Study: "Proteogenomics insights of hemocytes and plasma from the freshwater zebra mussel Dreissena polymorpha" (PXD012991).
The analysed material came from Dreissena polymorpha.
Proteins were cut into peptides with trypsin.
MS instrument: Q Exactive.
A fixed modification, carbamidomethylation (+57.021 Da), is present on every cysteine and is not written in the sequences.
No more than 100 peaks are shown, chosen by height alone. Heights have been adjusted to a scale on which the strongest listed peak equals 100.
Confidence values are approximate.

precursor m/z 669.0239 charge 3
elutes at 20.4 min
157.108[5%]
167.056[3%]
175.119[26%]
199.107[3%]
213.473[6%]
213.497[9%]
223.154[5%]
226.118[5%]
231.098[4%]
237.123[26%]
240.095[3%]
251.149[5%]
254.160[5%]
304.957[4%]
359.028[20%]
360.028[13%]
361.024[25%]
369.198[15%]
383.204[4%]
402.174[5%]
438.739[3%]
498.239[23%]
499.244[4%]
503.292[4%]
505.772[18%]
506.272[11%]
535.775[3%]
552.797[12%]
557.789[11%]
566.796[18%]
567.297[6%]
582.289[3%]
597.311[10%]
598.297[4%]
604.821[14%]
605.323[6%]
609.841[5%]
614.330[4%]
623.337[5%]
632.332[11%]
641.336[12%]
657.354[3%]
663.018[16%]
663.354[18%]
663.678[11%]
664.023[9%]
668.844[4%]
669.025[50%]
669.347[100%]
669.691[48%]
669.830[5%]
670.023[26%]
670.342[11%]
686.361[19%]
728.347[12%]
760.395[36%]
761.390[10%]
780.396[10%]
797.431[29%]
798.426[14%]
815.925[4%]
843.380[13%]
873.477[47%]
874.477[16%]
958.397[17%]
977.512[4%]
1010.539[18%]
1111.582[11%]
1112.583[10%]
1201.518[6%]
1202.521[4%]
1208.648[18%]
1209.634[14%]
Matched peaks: 157.11 (y1-H2O), 175.12 (y1), 199.11 (internal PT), 223.15 (internal HL-CO), 251.15 (internal HL), 254.16 (b2), 383.20 (b3), 438.74 (b9-H2O++), 503.29 (y4), 505.77 (y8++), 506.27 (y8++ isotope), 557.79 (b11-H2O++), 566.80 (b11++), 567.30 (b11++ isotope), 598.30 (b6), 604.82 (y10++), 605.32 (y10++ isotope), 614.33 (y5-H2O), 623.34 (b12++), 632.33 (y5), 663.02 (precursor-H2O+++), 663.35 (precursor-H2O+++ isotope), 669.03 (precursor+++), 760.40 (y6), 780.40 (b8-NH3), 797.43 (b8), 815.93 (b15++), 873.48 (y7), 874.48 (y7 isotope), 977.51 (b10-H2O), 1010.54 (y8), 1111.58 (y9), 1112.58 (y9 isotope), 1208.65 (y10)
Best match: RPEGSAAKPTHLQEQLSR
Reliability: 99%
Calculated monoisotopic mass: 2004.0501 Da; Error: -0.1 ppm; Backbone bonds with an ion: 12 of 17; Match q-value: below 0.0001; Protein match: EF-hand domain-containing protein (DPMN_031890, A0A9D4RIF1); Protein positions: 650-667; Species: Dreissena polymorpha; Observed mass: 2004.050 Da; Residues whose order the peaks leave open: R1-P2, G4-A6, A7-K8, L16-S17